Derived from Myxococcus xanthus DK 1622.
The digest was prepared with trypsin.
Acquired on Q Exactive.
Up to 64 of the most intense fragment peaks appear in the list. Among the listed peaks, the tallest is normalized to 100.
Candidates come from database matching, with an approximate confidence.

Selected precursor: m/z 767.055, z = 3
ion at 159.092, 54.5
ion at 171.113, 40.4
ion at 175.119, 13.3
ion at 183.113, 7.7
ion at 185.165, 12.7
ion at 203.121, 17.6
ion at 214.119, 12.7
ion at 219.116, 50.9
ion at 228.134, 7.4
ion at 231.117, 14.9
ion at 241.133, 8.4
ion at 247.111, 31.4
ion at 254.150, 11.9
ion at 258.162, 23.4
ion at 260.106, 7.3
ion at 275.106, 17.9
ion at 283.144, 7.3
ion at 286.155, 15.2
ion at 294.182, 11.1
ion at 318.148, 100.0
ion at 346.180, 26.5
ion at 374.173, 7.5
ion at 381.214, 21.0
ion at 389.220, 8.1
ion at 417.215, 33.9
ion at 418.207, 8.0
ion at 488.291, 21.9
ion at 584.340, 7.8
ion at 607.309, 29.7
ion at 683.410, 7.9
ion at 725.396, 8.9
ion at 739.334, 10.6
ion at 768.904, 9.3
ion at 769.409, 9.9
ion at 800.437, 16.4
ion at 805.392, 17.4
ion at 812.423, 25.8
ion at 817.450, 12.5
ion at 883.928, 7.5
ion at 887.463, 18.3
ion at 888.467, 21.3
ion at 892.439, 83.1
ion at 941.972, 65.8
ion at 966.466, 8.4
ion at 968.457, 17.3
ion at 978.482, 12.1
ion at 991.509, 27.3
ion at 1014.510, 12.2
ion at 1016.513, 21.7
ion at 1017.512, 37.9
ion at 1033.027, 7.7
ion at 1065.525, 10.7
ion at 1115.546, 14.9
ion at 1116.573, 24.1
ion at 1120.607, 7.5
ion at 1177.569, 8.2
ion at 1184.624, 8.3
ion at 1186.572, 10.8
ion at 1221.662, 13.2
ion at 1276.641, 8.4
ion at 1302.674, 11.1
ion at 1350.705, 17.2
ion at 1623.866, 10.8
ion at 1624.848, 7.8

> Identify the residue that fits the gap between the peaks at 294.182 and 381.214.
The match is serine (S): gap 87.032, residue mass 87.032.

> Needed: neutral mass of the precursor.
Computed: 2298.143 Da. Method: (m/z − 1.00728) × 3.

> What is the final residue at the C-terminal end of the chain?
The residue is lysine (K).

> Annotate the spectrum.
| m/z | ion |
|---|---|
| 294.182 | y2 +FK |
| 381.214 | y3 +S |
| 607.309 | y5 +PE |
| 817.450 | y7 +PL |
| 1120.607 | y9 +FR |
| 1221.662 | y10 +T |
| 1350.705 | y11 +E |
| 725.396 | y12++ +V |
| 768.904 | y13++ +S |
| 812.423 | y14++ +S |
| 892.439 | y15++ +C[Carbamidomethyl] |
| 941.972 | y16++ +V |
| 991.509 | y17++ +V |
| 171.113 | b2 +AV |
| 318.148 | b3 +M[Oxidation] |
| 417.215 | b4 +V |
| 883.928 | y15-NH3++ |
| 254.150 | b3-CH4SO |
| 1115.546 | b11-CH4SO |
| 389.220 | a4 |
| 219.116 | VM[Oxidation]-CO internal |
| 247.111 | VM[Oxidation] internal |
| 260.106 | VC[Carbamidomethyl] internal |
| 346.180 | VM[Oxidation]V internal |
| 769.409 | y13++ 13C |

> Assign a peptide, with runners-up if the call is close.
AVM[Oxidation]VVC[Carbamidomethyl]SSVETFRPLPESFK
Certainty: 0.99
Other possibilities: none